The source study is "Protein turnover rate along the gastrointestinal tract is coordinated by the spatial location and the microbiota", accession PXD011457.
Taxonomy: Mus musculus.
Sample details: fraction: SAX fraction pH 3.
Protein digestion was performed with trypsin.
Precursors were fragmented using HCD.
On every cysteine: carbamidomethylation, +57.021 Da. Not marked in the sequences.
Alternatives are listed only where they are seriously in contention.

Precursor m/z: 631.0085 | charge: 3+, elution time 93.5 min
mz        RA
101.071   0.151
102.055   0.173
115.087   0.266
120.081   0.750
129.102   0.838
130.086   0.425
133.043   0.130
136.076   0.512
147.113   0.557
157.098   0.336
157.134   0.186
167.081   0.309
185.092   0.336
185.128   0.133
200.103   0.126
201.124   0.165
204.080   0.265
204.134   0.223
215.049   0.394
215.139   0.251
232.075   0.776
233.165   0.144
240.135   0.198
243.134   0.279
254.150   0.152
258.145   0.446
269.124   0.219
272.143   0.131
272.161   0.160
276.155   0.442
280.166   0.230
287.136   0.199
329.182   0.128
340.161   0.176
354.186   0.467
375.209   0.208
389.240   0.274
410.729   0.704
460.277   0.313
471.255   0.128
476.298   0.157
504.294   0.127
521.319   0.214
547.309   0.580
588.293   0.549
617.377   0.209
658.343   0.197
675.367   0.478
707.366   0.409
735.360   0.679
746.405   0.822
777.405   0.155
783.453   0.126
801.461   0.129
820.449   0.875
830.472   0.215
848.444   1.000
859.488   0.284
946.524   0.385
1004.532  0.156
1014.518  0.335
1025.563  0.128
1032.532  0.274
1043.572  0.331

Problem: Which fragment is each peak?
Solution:
848.444: b7
820.449: a7
129.102: y1-H2O
746.405: y7
232.075: b2
120.081: imm(F)
735.360: b6
547.309: y5
147.113: y1
588.293: b5
675.367: y6
258.145: y2-H2O
276.155: y2
130.086: y1-NH3
707.366: b13-H2O++
946.524: y9
157.098: PS-CO internal
185.092: PS internal
1014.518: b9-H2O
1043.572: y10
460.277: y4
167.081: PS-H2O internal
859.488: y8
243.134: LE internal
389.240: y3
1032.532: b9
204.080: a2
215.139: LE-CO internal
269.124: AQS-H2O internal
830.472: y15++
287.136: AQS internal
658.343: y6-NH3
157.134: LA-CO internal
102.055: imm(E)
201.124: LS internal
272.161: SLA internal
1004.532: a9
254.150: SLA-H2O internal
101.071: imm(Q)
185.128: LA internal
133.043: imm(C(cam))
329.182: y6-H2O++
1025.563: y10-H2O
504.294: LSRF internal
200.103: AQ internal

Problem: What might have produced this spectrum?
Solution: ACLSRFLPSLAQSALEK
Estimated probability: 99%

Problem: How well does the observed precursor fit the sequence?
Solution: The m/z calculates to 631.0084, so the error is +0.2 ppm.

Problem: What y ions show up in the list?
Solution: y1, y2, y3, y4, y5, y6, y7, y8, y9, y10 and y15.